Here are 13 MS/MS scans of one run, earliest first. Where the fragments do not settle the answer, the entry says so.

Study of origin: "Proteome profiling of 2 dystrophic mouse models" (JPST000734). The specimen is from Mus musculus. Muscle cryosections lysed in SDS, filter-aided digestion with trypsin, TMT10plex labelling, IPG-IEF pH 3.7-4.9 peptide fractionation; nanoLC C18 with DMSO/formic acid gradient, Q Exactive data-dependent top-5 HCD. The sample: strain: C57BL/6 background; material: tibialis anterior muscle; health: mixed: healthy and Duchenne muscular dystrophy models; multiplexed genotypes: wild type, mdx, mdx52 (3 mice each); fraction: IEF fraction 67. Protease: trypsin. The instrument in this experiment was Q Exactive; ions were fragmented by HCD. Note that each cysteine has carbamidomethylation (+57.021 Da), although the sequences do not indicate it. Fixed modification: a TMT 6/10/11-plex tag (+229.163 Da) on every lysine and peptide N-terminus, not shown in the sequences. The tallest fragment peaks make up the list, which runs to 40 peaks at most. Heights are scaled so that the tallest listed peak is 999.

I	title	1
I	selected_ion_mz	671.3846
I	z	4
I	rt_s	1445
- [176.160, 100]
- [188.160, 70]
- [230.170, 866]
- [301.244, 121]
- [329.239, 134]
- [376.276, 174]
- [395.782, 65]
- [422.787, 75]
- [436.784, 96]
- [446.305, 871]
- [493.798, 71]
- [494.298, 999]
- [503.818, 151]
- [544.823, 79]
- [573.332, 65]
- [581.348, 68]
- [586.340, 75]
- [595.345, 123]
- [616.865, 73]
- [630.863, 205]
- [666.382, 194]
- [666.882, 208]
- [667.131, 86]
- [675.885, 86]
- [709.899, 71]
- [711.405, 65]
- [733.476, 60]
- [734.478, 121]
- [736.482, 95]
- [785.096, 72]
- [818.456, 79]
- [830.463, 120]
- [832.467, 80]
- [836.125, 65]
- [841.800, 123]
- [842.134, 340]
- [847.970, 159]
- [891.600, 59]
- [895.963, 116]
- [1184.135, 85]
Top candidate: VGKEDTTAASQEDTGKK with an M+1 precursor
Est. probability: 0.90
Share of listed intensity explained: 75%
Peak labels:
- y1, 376.276
- y3²⁺, 395.782
- y4, 891.600
- y4²⁺, 446.305
- y5²⁺, 503.818
- y8²⁺, 675.885
- y9²⁺, 711.405
- y12²⁺, 847.970
- y16³⁺, 785.096
- b1, 329.239
- b4²⁺, 436.784
- b5²⁺, 494.298
- b6²⁺, 544.823
- b7²⁺, 595.345
- b8²⁺, 630.863
- b9²⁺, 666.382
- b10²⁺, 709.899
- b13²⁺, 895.963
- b7-H2O²⁺, 586.340
- a1, 301.244
- precursor-NH3⁴⁺, 666.882
- tag ion, 230.170
- precursor-NH3⁴⁺ M+1, 667.131

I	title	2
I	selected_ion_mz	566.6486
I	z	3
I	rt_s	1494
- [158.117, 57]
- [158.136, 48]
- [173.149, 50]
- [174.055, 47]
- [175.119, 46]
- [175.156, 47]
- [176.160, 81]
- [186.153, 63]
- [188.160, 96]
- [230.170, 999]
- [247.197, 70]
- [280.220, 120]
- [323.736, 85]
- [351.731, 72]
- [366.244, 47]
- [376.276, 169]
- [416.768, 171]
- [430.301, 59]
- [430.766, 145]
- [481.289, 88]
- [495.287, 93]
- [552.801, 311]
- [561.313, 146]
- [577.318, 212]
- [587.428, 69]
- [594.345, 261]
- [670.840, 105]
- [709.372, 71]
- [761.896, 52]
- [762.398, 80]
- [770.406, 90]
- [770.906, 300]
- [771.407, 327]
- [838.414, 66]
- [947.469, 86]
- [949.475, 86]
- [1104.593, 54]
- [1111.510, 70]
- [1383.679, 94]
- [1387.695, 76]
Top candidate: KSGEEDW(diox)K
Est. probability: 0.90
Share of listed intensity explained: 49% | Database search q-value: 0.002
Peak labels:
- y1, 376.276
- y2, 594.345
- y3, 709.372
- y4, 838.414
- y7, 1111.510
- b1, 587.428
- b3²⁺, 366.244
- b4²⁺, 430.766
- b5²⁺, 495.287
- b6, 1104.593
- b6²⁺, 552.801
- y2-NH3, 577.318
- tag ion, 230.170

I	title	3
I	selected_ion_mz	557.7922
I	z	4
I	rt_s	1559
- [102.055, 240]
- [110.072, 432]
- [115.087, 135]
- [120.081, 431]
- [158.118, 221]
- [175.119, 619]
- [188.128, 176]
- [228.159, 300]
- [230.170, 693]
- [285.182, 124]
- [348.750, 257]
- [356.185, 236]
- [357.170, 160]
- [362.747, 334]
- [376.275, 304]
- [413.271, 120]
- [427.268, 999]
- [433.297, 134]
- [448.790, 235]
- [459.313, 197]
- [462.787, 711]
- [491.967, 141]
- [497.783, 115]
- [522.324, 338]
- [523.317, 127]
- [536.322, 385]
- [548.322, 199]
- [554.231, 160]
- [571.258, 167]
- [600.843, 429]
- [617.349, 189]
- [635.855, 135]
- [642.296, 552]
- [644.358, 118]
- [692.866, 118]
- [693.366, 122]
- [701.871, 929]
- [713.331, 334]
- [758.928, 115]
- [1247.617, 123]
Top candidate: KHEAFESDLAAH(ox)QDR
Est. probability: 0.70
Peak labels:
- y1, 175.119
- y4, 571.258
- y5, 642.296
- y6, 713.331
- y6²⁺, 357.170
- b2²⁺, 362.747
- b3²⁺, 427.268
- b3³⁺, 285.182
- b4²⁺, 462.787
- b5²⁺, 536.322
- b6²⁺, 600.843
- b7²⁺, 644.358
- b8²⁺, 701.871
- y4-NH3, 554.231
- b8-H2O²⁺, 692.866
- b8-NH3²⁺, 693.366
- E immonium, 102.055
- H immonium, 110.072
- F immonium, 120.081
- tag ion, 230.170

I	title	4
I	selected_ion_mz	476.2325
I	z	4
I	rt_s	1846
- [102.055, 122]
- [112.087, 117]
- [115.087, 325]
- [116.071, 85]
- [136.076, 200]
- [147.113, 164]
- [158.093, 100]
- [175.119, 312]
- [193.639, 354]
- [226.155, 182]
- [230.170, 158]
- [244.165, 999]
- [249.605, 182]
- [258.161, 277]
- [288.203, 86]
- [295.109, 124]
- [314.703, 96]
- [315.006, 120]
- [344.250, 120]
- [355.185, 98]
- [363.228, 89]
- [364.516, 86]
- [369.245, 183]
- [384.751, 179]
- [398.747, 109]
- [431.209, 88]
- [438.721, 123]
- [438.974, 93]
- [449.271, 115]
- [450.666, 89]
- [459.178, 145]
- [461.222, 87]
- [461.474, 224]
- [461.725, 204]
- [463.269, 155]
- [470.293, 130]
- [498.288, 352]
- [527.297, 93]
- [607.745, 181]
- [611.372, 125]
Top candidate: RELPAEQAEYCIR with a calcium ion in place of two protons (+37.947 Da) (unlocalised)
Est. probability: 0.90
Peak labels:
- y1, 175.119
- y2, 288.203
- b1²⁺, 193.639
- b2²⁺, 258.161
- b3²⁺, 314.703
- b4²⁺, 363.228
- b5²⁺, 398.747
- b6²⁺, 463.269
- b7²⁺, 527.297
- y1-NH3, 158.093
- y3-NH3, 431.209
- b2-NH3, 498.288
- b3-NH3, 611.372
- E immonium, 102.055
- R-NH3 immonium, 112.087
- Y immonium, 136.076
- tag ion, 230.170

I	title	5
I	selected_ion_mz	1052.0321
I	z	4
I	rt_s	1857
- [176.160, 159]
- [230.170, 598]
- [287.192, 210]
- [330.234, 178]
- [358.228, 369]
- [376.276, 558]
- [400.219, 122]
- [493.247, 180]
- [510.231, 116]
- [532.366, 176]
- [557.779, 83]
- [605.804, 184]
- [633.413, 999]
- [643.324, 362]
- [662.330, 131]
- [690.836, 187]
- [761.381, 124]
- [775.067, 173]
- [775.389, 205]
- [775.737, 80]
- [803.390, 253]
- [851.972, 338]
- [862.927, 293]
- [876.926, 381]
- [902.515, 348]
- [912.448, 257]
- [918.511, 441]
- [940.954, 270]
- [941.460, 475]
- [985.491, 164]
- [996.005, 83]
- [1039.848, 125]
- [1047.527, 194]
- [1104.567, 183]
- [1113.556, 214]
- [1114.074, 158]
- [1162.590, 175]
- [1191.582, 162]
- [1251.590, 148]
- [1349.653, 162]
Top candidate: GAP(ox)GDRGEAGPP(ox)GPAGFAGPPGADGQP(ox)GAKGEP(ox)GDTGVK
Est. probability: 0.65
Competing matches: GAP(ox)GDRGEAGPP(ox)GPAGFAGPP(ox)GADGQPGAKGEP(ox)GDTGVK, probability 0.05
The doubt is over which residue is modified.
Peak labels under the best match:
- y1, 376.276
- y3, 532.366
- y4, 633.413
- y7, 918.511
- y9, 1104.567
- y13²⁺, 851.972
- y20³⁺, 775.737
- b1, 287.192
- b2, 358.228
- b5, 643.324
- b6²⁺, 400.219
- b8, 985.491
- b8²⁺, 493.247
- b10, 1113.556
- b11²⁺, 605.804
- b12²⁺, 662.330
- b13²⁺, 690.836
- b16²⁺, 803.390
- b17²⁺, 876.926
- b18²⁺, 912.448
- b19²⁺, 940.954
- b35³⁺, 1191.582
- a2, 330.234
- precursor-H2O⁴⁺, 1047.527
- tag ion, 230.170
- b19²⁺ M+1, 941.460

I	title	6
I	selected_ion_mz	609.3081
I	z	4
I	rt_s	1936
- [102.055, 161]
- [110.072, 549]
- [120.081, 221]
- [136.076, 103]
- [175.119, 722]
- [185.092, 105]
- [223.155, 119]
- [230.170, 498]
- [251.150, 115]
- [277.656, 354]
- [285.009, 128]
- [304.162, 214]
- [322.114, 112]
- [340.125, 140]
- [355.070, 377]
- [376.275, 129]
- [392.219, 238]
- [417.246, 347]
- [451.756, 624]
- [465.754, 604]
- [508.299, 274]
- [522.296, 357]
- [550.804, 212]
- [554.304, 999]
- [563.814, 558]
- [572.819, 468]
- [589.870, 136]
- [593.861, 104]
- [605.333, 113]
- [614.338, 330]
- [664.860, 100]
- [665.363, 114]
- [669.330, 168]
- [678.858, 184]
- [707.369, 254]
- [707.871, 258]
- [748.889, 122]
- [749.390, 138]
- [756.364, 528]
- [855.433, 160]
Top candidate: REGPNFITM(ox)EGTVSDHIER with an M+1 precursor
Est. probability: 0.99
Share of listed intensity explained: 67% | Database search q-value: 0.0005
Peak labels:
- y1, 175.119
- y2, 304.162
- y3, 417.246
- y4, 554.304
- y4²⁺, 277.656
- y5, 669.330
- y6, 756.364
- y7, 855.433
- b5²⁺, 392.219
- b6²⁺, 465.754
- b7²⁺, 522.296
- b8²⁺, 572.819
- b8-H2O²⁺, 563.814
- int HI-CO, 223.155
- int HI, 251.150
- int SDH-H2O, 322.114
- int SDH, 340.125
- E immonium, 102.055
- H immonium, 110.072
- F immonium, 120.081
- tag ion, 230.170

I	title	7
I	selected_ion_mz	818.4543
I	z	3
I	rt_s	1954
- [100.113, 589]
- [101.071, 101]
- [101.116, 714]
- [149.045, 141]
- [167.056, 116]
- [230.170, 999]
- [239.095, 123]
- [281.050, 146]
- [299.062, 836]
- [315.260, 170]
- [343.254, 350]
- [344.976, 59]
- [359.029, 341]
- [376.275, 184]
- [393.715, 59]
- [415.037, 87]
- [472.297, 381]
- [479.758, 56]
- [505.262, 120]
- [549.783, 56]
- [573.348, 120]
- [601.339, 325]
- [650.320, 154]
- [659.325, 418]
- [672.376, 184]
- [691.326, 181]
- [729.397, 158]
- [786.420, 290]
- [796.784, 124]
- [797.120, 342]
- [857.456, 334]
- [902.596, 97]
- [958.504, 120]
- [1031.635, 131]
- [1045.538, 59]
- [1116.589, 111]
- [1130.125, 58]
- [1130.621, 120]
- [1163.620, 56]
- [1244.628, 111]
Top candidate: LEEAGGATSAQVEMN(deam)KK with an M+2 precursor
Est. probability: 0.55
Competing matches: LEEAGGATSAQVEMNKK with an M+3 precursor, probability 0.25; LEEAGGATSAQ(deam)VEMNKK with an M+2 precursor, probability 0.10
Deamidation and a 13C precursor both add about 1 Da.
Peak labels under the best match:
- y1, 376.275
- b1, 343.254
- b2, 472.297
- b3, 601.339
- b4, 672.376
- b5, 729.397
- b6, 786.420
- b7, 857.456
- b8, 958.504
- b9, 1045.538
- b11, 1244.628
- a1, 315.260
- a3, 573.348
- Q immonium, 101.071
- tag ion, 230.170

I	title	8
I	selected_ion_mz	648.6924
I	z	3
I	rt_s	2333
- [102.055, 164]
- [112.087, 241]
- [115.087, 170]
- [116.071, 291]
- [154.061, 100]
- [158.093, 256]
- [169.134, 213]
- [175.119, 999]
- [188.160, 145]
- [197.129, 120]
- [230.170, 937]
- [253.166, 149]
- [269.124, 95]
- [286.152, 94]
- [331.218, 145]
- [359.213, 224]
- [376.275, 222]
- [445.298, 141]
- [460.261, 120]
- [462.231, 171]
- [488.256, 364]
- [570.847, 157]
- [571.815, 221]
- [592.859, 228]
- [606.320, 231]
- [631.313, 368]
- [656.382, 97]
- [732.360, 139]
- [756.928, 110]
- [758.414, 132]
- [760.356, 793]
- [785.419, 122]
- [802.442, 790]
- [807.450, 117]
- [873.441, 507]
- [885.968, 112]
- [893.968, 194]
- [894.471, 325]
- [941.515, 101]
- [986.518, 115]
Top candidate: EEE(me)ELLRPVTTTQR
Est. probability: 0.85
Share of listed intensity explained: 73% | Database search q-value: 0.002
Peak labels:
- y1, 175.119
- y5, 606.320
- y7, 802.442
- y10²⁺, 592.859
- b1, 359.213
- b2, 488.256
- b3, 631.313
- b4, 760.356
- b5, 873.441
- b6, 986.518
- b7²⁺, 571.815
- y1-NH3, 158.093
- y2-NH3, 286.152
- y7-NH3, 785.419
- y8-NH3, 941.515
- a1, 331.218
- a2, 460.261
- a4, 732.360
- int PV-CO, 169.134
- int PV, 197.129
- E immonium, 102.055
- R-NH3 immonium, 112.087
- tag ion, 230.170

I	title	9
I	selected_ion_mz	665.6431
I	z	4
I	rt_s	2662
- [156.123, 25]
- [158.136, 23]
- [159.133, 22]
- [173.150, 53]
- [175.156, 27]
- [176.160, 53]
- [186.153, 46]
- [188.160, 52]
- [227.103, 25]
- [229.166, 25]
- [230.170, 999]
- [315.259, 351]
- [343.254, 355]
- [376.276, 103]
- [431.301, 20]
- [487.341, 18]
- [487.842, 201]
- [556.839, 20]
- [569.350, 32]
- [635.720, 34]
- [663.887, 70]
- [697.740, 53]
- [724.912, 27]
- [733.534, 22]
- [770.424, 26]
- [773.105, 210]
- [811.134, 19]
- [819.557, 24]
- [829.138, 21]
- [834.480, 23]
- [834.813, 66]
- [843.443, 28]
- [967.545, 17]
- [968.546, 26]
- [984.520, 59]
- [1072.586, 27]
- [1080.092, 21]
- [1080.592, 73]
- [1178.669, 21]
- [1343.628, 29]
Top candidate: IPEGEKVDFD(-h2o)DIQKK
Est. probability: 0.45
Competing matches: IPEGEKVDFDD(-h2o)IQKK, probability 0.45
The doubt is over which residue is modified.
Peak labels under the best match:
- y1, 376.276
- y2, 733.534
- y3²⁺, 431.301
- y4²⁺, 487.842
- y8²⁺, 724.912
- y10³⁺, 635.720
- y12³⁺, 697.740
- y14³⁺, 773.105
- b1, 343.254
- b3, 569.350
- b6²⁺, 556.839
- b8²⁺, 663.887
- b11²⁺, 843.443
- a1, 315.259
- int PE, 227.103
- int PEGEK, 770.424
- tag ion, 230.170

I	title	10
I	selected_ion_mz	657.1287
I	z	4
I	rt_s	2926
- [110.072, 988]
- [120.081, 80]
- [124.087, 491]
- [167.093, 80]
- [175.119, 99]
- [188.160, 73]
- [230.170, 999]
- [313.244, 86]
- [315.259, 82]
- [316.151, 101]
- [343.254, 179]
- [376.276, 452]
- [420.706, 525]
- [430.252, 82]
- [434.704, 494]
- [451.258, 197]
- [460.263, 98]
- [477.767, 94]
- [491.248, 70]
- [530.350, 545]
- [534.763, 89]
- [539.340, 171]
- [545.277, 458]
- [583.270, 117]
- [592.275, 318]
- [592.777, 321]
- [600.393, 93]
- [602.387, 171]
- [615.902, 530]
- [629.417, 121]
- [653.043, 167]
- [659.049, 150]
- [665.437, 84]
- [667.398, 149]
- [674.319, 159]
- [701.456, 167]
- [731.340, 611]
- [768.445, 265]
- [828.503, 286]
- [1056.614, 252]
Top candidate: AQ(deam)DEGHLSDIVPFKVPGK
Est. probability: 0.98
Share of listed intensity explained: 66% | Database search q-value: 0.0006
Peak labels:
- y1, 376.276
- y3, 530.350
- y4, 629.417
- y7²⁺, 615.902
- y8²⁺, 665.437
- b2, 430.252
- b3, 545.277
- b4, 674.319
- b5, 731.340
- b6²⁺, 434.704
- b7²⁺, 491.248
- b8²⁺, 534.763
- b9²⁺, 592.275
- b9-H2O²⁺, 583.270
- int LSD, 316.151
- int PFK, 602.387
- int VPFK, 701.456
- H immonium, 110.072
- F immonium, 120.081
- tag ion, 230.170
- b9²⁺ M+1, 592.777

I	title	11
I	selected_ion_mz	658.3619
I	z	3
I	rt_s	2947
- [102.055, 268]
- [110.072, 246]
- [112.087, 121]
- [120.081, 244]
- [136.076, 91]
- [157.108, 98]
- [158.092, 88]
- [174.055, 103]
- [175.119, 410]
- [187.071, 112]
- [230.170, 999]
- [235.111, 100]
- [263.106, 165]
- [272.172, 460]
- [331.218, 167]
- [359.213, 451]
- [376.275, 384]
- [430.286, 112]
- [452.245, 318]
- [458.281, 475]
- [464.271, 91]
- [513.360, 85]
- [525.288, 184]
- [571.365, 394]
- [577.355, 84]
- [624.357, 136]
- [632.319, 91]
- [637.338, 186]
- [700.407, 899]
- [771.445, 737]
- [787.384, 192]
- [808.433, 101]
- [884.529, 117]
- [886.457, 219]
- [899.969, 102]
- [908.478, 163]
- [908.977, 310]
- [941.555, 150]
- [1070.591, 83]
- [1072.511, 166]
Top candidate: EVLEALGEVM(diox)VNRPR
Est. probability: 0.90
Share of listed intensity explained: 79% | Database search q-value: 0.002
Peak labels:
- y1, 175.119
- y2, 272.172
- y7²⁺, 452.245
- y11²⁺, 637.338
- b1, 359.213
- b2, 458.281
- b3, 571.365
- b4, 700.407
- b5, 771.445
- b6, 884.529
- b7, 941.555
- b8, 1070.591
- y1-H2O, 157.108
- y1-NH3, 158.092
- y4-NH3, 525.288
- y5-NH3, 624.357
- y6-NH3, 787.384
- y7-NH3, 886.457
- y9-NH3, 1072.511
- a1, 331.218
- a2, 430.286
- int GE, 187.071
- int VM(diox)-CO, 235.111
- int VM(diox), 263.106
- E immonium, 102.055
- R-NH3 immonium, 112.087
- tag ion, 230.170

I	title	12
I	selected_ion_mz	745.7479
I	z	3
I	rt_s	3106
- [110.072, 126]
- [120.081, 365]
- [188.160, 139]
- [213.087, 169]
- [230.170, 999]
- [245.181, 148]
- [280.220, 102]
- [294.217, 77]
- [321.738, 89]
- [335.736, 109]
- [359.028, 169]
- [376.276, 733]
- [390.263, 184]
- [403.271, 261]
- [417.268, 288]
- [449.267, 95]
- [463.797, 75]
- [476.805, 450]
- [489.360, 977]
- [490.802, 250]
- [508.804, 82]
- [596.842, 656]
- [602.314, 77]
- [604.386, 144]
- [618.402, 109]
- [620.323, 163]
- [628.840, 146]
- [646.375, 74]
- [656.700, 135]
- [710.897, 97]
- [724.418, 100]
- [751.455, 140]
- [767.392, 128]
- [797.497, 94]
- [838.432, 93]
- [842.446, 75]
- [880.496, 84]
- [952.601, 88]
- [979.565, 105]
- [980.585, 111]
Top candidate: KM(ox)YFPDVEFDIK
Est. probability: 0.98
Share of listed intensity explained: 50% | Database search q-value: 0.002
Peak labels:
- y1, 376.276
- y2, 489.360
- y2²⁺, 245.181
- y3, 604.386
- y4, 751.455
- y5, 880.496
- y6, 979.565
- b1²⁺, 294.217
- b3²⁺, 449.267
- b6²⁺, 628.840
- b6-NH3²⁺, 620.323
- precursor-CH4SO³⁺, 724.418
- F immonium, 120.081
- tag ion, 230.170

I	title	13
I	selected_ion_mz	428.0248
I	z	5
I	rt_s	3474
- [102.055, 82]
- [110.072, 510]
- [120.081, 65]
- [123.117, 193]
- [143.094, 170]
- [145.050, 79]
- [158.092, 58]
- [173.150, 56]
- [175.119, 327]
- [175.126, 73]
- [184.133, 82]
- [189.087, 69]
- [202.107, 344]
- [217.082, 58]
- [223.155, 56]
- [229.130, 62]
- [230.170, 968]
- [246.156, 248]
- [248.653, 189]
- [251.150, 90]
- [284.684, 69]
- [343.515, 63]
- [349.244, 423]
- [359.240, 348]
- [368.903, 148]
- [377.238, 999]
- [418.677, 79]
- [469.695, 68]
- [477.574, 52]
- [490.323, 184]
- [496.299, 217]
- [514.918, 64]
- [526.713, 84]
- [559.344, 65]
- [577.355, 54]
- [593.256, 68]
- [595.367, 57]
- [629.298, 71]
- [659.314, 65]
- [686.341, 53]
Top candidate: FLSELAQLEENVHLAR plus a calcium ion in place of two protons (+37.947 Da), site not determined
Est. probability: 0.90
Peak labels:
- y1, 175.119
- y2, 246.156
- y3, 359.240
- y4, 496.299
- y4²⁺, 248.653
- y5, 595.367
- y11²⁺, 659.314
- y12³⁺, 477.574
- b1, 377.238
- b2, 490.323
- b3, 577.355
- y1-NH3, 158.092
- y2-NH3, 229.130
- b3-H2O, 559.344
- a1, 349.244
- int SE-CO, 189.087
- int SE, 217.082
- int HL-CO, 223.155
- int HL, 251.150
- E immonium, 102.055
- H immonium, 110.072
- F immonium, 120.081
- tag ion, 230.170